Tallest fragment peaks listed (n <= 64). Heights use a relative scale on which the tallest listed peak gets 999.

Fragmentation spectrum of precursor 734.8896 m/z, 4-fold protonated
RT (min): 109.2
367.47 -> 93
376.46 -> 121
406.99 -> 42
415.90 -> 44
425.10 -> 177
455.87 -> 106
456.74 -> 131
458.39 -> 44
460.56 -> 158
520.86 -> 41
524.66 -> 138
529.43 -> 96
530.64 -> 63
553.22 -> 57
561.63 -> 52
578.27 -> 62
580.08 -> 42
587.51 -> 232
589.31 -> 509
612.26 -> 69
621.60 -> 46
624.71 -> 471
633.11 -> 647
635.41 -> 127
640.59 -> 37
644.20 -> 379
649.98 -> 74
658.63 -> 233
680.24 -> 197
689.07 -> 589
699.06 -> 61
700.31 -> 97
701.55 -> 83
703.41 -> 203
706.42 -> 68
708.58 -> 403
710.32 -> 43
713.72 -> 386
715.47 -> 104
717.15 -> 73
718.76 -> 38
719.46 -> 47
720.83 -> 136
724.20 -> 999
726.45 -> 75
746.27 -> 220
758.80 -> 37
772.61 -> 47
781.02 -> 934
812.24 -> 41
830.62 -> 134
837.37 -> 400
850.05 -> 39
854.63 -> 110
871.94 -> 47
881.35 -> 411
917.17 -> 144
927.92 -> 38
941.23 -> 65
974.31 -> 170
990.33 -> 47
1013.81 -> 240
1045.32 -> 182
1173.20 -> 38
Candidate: [TMT6plex]-EVAEATC[Carbamidomethyl]NC[Carbamidomethyl]LLAQAEQADK[TMT6plex]K[TMT6plex]
Estimated confidence: 99%
Not ruled out: none found
Calculated monoisotopic mass: 2935.5352 Da
Matched intensity: 41%
Backbone bonds with an ion: 14 of 19
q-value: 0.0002
Measured neutral mass: 2935.529 Da
Residues whose order the peaks leave open: E1-V2, E4-T6, A12-Q13
What each peak is:
y2 2+: 367.47
y1: 376.46
y3 2+: 425.10
b2: 458.39
y4 2+: 460.56
y5 2+: 524.66
b3: 529.43
y7 2+: 624.71
b10-H2O 2+: 680.24
y14 3+: 703.41
y2-H2O: 715.47
y9 2+: 724.20
b11 2+: 746.27
b6 or y3-H2O: 830.62
y11 2+: 837.37
b14-H2O 2+: 871.94
b14 2+: 881.35
y12 2+: 917.17
y13 2+: 974.31
b7: 990.33
b17 2+ or y14-H2O 2+: 1045.32

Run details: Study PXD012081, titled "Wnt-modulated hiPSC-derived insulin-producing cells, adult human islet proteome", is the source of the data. Material from Homo sapiens was analysed. The sample: run type: fraction series; material: hiPSC-derived pancreatic endocrine cells and adult pancreatic islets (mixed in TMT pool); extract: basic pH reversed-phase peptide fraction. Protease: trypsin. How were the spectra acquired? On Orbitrap Fusion, using CID. Expect fragment mass errors of up to 0.5 m/z.